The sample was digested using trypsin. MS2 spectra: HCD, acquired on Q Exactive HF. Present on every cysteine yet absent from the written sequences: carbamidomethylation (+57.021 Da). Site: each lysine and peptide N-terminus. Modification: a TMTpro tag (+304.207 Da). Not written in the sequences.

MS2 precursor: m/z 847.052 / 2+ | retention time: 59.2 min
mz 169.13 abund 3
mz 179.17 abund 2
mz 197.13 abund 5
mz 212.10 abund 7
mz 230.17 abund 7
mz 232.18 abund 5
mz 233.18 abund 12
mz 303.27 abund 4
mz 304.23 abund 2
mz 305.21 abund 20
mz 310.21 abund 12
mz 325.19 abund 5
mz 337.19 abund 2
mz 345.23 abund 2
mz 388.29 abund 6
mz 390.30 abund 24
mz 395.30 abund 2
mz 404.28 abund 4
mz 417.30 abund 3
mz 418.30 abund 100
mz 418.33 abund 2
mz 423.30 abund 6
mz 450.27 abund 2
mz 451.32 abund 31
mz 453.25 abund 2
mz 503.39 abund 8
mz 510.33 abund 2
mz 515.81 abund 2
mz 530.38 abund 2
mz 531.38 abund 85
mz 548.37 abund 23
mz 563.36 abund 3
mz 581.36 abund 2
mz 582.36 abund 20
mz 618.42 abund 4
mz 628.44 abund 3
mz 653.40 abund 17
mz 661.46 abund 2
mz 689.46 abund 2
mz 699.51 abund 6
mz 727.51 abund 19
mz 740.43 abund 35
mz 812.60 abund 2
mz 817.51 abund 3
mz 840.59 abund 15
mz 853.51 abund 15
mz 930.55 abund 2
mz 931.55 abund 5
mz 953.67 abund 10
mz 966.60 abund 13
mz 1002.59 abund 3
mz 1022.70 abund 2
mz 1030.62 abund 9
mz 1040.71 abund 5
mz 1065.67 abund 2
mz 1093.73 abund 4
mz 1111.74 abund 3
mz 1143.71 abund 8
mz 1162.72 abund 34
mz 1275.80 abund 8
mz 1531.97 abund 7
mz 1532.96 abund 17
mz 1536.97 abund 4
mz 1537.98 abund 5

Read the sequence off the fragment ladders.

In neutral form, the 2+ precursor at m/z 847.052 has a mass of 1692.089 Da.

y-ion ladder, read starting at the C-terminus, from H2O plus a proton (19.018):
y1 451.32: +432.30 = K(+304.21)
y2 582.36: +131.04 = M
y3 653.40: +71.04 = A
y4 740.43: +87.03 = S
y5 853.51: +113.08 = L/I
y6 966.60: +113.09 = L/I
y7 1065.67: +99.07 = V
y8 1162.72: +97.05 = P
y9 1275.80: +113.08 = L/I
Remainder from the last y ion to MH+: 417.30 = L/I with the terminal +304.21

b series from the N-terminal end, starting value H+ (1.007):
b1 418.30: +417.29 = L/I with the terminal +304.21
b2 531.38: +113.08 = L/I
b3 628.44: +97.06 = P
b4 727.51: +99.07 = V
b5 840.59: +113.08 = L/I
b6 953.67: +113.08 = L/I
b7 1040.71: +87.04 = S
b8 1111.74: +71.03 = A
Going from the last b ion to the whole peptide (MH+ minus water): 563.35 = possibly K(+304.21) + M

The matching sequence is LLPVLISAMK, which has a calculated mass of 1692.087 Da. Caveat: nothing in these steps tells L from I.

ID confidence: confident
Peaks accounted for:
  169.13 internal PV-CO
  197.13 internal PV
  305.21 cleaved tag
  310.21 internal LPV
  390.30 a1
  418.30 b1
  423.30 internal LPVL
  451.32 y1
  503.39 a2
  510.33 internal PVLIS
  531.38 b2
  581.36 internal PVLISA
  582.36 y2
  628.44 b3
  653.40 y3
  699.51 a4
  727.51 b4
  740.43 y4
  812.60 a5
  840.59 b5
  853.51 y5
  953.67 b6
  966.60 y6
  1022.70 b7-H2O
  1040.71 b7
  1065.67 y7
  1093.73 b8-H2O
  1111.74 b8
  1162.72 y8
  1275.80 y9